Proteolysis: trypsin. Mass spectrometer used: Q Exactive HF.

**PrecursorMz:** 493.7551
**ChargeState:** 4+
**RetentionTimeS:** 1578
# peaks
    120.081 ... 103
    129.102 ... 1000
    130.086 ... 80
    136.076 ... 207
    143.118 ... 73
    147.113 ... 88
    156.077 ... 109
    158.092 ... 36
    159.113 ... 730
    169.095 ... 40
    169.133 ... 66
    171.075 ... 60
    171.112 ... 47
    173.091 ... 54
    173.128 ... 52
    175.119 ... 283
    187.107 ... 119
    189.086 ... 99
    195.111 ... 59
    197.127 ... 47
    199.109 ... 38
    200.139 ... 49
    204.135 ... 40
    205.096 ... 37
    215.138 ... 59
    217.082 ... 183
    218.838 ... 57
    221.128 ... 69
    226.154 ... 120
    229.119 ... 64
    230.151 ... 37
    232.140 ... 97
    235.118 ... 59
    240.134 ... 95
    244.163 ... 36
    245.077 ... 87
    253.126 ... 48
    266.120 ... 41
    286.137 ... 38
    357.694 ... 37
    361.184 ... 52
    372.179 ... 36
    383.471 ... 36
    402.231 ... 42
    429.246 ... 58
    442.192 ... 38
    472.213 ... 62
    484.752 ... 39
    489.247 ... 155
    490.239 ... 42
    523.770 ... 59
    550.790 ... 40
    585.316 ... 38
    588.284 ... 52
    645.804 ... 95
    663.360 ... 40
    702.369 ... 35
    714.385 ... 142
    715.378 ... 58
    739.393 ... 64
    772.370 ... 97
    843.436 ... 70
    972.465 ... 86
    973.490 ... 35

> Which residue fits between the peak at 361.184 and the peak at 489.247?
Between the peaks lies a gap of 128.063, matching glutamine (Q), for which the residue mass is 128.059.

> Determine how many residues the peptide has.
Number of residues: 17.

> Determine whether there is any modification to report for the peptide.
No, none to report.

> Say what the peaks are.
| m/z | ion |
|---|---|
| 158.092 | y1-NH3 |
| 173.091 | b3^2 |
| 175.119 | y1 |
| 199.109 | b2-NH3 |
| 232.140 | y2 |
| 266.120 | b5^2 |
| 286.137 | internal-DAV |
| 357.694 | y6^2 |
| 361.184 | y3 |
| 442.192 | b4-H2O |
| 472.213 | y4-NH3 |
| 489.247 | y4 |
| 550.790 | y9^2 |
| 714.385 | y6 |
| 843.436 | y7 |
| 972.465 | y8 |

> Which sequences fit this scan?
1. KSEDAVEIKEEPKQEGR (99%)